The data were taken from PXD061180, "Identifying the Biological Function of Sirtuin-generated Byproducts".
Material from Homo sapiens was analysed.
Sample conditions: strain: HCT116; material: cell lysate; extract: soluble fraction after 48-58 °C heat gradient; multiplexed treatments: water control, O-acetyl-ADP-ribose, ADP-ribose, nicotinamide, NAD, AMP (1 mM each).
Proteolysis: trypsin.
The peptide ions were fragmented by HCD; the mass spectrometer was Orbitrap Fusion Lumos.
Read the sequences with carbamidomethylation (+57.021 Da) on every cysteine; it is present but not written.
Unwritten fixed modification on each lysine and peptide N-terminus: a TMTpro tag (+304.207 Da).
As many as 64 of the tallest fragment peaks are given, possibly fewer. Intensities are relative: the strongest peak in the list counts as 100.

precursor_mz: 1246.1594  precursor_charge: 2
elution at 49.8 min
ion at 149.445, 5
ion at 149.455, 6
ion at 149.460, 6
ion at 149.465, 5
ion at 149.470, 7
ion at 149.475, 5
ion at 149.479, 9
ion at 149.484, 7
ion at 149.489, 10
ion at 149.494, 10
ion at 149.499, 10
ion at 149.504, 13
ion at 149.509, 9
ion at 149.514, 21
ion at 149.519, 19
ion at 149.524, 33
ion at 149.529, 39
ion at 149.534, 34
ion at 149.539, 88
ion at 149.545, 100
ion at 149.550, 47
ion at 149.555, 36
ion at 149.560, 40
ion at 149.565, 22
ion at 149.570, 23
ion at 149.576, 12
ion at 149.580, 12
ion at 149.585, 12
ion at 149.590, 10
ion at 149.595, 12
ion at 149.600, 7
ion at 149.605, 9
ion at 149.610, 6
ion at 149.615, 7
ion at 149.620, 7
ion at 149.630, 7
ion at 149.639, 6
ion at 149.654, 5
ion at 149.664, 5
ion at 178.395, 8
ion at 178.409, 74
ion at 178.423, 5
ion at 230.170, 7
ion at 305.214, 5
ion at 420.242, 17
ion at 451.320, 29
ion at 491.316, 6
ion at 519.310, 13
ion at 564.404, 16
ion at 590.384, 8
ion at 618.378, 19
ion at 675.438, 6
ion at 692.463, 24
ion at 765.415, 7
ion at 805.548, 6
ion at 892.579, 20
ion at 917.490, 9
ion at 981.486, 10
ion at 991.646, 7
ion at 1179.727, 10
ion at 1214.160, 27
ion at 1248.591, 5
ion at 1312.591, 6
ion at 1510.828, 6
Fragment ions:
m/z 451.32: y1 +K
m/z 564.40: y2 +I
m/z 692.46: y3 +Q
m/z 805.55: y4 +I
m/z 892.58: y5 +S
m/z 991.65: y6 +V
m/z 1179.73: y8 +ST
m/z 1510.83: y11 +SED
m/z 420.24: b1 +D
m/z 519.31: b2 +V
m/z 618.38: b3 +V
m/z 765.42: b4 +M[Oxidation]
m/z 981.49: b6 +TD
m/z 1312.59: b9 +SED
m/z 675.44: y3-NH3
m/z 917.49: b6-CH4SO
m/z 1248.59: b9-CH4SO
m/z 491.32: a2
m/z 590.38: a3
m/z 1214.16: p-CH4SO²⁺
m/z 305.21: intact tag
Rank 1: DVVM[Oxidation]TDSEDSTVSIQIK
Probability: 99%
Competing matches: none close
Precursor mass error: +0.9 ppm | Intensity explained: 24% | Cleavages seen: 12 of 16 | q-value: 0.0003 | Source protein: Protein O-GlcNAcase (OGA, O60502) | Residues: 342-358 | Species: Homo sapiens | Neutral mass: 2490.304 Da